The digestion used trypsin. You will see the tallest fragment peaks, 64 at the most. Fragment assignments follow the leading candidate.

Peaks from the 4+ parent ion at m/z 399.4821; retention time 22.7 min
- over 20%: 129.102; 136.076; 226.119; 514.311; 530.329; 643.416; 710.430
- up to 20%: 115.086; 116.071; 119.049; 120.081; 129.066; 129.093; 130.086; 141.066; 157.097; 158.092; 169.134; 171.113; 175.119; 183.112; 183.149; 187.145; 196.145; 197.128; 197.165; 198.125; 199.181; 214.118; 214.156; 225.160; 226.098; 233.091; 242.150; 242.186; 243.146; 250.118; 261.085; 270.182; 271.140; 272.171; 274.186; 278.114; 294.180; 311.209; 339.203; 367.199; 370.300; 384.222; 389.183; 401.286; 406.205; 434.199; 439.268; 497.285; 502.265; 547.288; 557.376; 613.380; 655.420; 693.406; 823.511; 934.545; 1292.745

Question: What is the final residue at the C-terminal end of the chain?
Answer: It is arginine (R).

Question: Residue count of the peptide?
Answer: A total of 14 residues.

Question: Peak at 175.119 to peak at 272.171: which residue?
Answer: The gap amounts to 97.052; the matching residue is proline (P) at residue mass 97.053.

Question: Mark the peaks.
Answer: 175.119 is y1, 272.171 is y2, 514.311 is y4, 613.380 is y5, 710.430 is y6, 823.511 is y7, 171.113 is b2, 270.182 is b3, 384.222 is b4, 547.288 is b5, 158.092 is y1-17, 497.285 is y4-17, 693.406 is y6-17, 934.545 is y8-17, 367.199 is b4-17, 242.186 is a3, 129.102 is int. GV-28, 157.097 is int. GV, 169.134 is int. PV-28, 197.128 is int. PV, 198.125 is int. PQ-28, 214.118 is int. VN, 214.156 is int. QI-28, 226.119 is int. PQ, 242.150 is int. QI, 243.146 is int. NK, 250.118 is int. NY-28, 271.140 is int. GVN, 278.114 is int. NY, 339.203 is int. PQI, 389.183 is int. YPQ, 439.268 is int. PVNK, 502.265 is int. YPQI, 136.076 is imm Y

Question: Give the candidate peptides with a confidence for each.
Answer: LGVNYPQIPVNKPR
Estimated confidence: 0.99
Alternative assignments: none close

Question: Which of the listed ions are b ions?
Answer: b2, b3, b4 and b5.